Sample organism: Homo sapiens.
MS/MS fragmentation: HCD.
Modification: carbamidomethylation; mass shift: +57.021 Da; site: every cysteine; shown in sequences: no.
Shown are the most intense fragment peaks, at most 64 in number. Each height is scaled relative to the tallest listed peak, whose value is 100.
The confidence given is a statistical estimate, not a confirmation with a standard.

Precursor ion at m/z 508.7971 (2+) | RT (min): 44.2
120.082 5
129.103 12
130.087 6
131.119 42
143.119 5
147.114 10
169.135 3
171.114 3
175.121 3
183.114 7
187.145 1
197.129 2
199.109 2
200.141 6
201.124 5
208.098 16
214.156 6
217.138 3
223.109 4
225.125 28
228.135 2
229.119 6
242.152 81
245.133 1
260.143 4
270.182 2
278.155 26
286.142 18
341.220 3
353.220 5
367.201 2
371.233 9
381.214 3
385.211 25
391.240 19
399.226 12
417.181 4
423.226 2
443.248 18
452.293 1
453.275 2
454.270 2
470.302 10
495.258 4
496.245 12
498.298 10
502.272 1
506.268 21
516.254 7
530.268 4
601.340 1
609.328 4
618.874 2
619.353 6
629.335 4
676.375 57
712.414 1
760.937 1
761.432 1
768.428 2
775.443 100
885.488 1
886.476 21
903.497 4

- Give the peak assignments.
  y1-H2O = 129.10; y1-NH3 = 130.09; int(GI-CO) = 143.12; y1 = 147.11; int(GI) = 171.11; int(QV-CO) = 200.14; int(ID-CO) = 201.12; a2 = 214.16; int(IM-CO) = 217.14; b2-NH3 = 225.13; int(QV) = 228.14; int(ID) = 229.12; b2 = 242.15; int(IM) = 245.13; y2-H2O = 260.14; int(VGI) = 270.18; y2 = 278.16; int(GID) = 286.14; b3 = 341.22; b4-NH3 = 381.21; int(VGID) = 385.21; y3 = 391.24; int(GIDI) = 399.23; y8-H2O++ = 443.25; y4 = 506.27; y5-H2O = 601.34; b6-NH3 = 609.33; y5 = 619.35; y6 = 676.38; y7 = 775.44; y8-H2O = 885.49; y8-NH3 = 886.48; y8 = 903.50

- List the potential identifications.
    LQVGIDIMK | near certain, 99%

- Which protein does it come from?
  L-aminoadipate-semialdehyde dehydrogenase-phosphopantetheinyl transferase (AASDHPPT, Q9NRN7), residues 124 to 132.